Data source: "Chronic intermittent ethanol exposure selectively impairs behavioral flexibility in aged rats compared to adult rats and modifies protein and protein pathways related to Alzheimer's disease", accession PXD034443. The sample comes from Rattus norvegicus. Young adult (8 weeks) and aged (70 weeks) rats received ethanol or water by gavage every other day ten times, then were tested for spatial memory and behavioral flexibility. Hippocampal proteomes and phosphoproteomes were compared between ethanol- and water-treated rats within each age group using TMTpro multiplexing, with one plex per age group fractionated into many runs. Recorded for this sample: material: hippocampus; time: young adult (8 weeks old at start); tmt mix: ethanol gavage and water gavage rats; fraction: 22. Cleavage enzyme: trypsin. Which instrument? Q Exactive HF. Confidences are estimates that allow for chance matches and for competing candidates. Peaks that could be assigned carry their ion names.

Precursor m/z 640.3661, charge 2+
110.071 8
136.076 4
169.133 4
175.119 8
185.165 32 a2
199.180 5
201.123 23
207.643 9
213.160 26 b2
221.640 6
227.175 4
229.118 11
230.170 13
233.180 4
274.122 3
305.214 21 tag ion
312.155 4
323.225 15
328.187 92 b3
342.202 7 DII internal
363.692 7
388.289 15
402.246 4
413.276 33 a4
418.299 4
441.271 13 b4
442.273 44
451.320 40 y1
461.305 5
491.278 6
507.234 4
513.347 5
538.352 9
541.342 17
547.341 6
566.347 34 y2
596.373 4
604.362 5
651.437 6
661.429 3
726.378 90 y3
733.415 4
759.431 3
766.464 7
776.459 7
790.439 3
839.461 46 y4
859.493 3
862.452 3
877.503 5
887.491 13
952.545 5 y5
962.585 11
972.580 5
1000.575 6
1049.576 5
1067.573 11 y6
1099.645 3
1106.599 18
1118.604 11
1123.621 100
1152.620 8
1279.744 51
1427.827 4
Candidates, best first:
1. LVDIIC(+57.02)DK(+304.21) (firm)
Formula: C50[13C]7H99N11[15N]2O17S
Calculated monoisotopic mass: 1278.7178 Da
Precursor mass error: -0.1 ppm
Share of listed intensity explained: 46%
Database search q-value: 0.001
Neutral mass: 1278.718 Da
Residues the ladder does not order: L1-V2